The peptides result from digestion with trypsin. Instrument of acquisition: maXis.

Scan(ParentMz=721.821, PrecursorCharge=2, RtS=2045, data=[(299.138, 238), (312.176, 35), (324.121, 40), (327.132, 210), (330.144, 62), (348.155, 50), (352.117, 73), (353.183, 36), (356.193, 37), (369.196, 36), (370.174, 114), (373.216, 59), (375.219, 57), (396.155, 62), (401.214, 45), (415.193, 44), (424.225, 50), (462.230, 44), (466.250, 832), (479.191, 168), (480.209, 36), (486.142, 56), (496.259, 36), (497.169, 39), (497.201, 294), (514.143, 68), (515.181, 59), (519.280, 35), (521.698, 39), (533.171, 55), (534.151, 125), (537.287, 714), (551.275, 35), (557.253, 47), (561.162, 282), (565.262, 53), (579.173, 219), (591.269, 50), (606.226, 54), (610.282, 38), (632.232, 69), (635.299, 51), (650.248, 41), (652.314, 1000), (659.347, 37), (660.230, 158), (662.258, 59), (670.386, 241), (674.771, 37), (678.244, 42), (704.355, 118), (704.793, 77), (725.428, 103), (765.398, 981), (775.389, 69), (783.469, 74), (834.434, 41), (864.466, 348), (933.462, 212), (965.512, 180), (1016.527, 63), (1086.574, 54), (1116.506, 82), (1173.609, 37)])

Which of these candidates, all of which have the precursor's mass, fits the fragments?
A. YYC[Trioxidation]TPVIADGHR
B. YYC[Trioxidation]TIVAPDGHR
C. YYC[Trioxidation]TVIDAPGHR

Answer: C

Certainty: strong
Annotation:
y6 652.314
y7 765.398
y4 466.250
y5 537.287
y8 864.466
b4-H2O 561.162
a2 299.138
b4 579.173
b2 327.132
y9 965.512
b5-H2O 660.230
y10 1116.506
C[Trioxidation]TV internal 352.117
YC[Trioxidation]TV internal 515.181
y8-NH3++ 424.225
b5 678.244
a5 650.248
y3 369.196
y2 312.176